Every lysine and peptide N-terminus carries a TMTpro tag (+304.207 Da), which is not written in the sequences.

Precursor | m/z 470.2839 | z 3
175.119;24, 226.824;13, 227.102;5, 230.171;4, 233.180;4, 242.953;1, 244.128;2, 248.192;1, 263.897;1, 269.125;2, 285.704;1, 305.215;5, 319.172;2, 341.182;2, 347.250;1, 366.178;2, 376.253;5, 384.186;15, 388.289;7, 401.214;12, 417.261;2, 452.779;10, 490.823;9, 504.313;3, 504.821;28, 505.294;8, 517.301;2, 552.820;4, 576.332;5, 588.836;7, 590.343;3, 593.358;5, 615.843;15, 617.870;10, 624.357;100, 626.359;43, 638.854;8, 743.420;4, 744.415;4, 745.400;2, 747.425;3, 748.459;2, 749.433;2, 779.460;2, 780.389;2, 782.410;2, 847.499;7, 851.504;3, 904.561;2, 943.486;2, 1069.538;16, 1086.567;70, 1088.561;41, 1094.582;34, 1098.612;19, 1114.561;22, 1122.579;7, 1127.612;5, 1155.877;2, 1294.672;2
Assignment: AEAKPER
Conf.: secure, 99%
Formula: C49[13C]14H107N13[15N]4O18; Intensity explained: 20%; Stretches of unproven order: P5-E6
Labelled peaks: 504.82 [b4++] | 175.12 [y1+] | 384.19 [y3-NH3+] | 401.21 [y3+] | 452.78 [y5++] | 617.87 [b6++] | 505.29 [b2+] | 576.33 [b3+] | 376.25 [b1+] | 305.22 [cleaved tag] | 904.56 [y5+] | 517.30 [y6++] | 417.26 [y4++]

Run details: Digest: trypsin. Analysis was carried out on Orbitrap Fusion Lumos.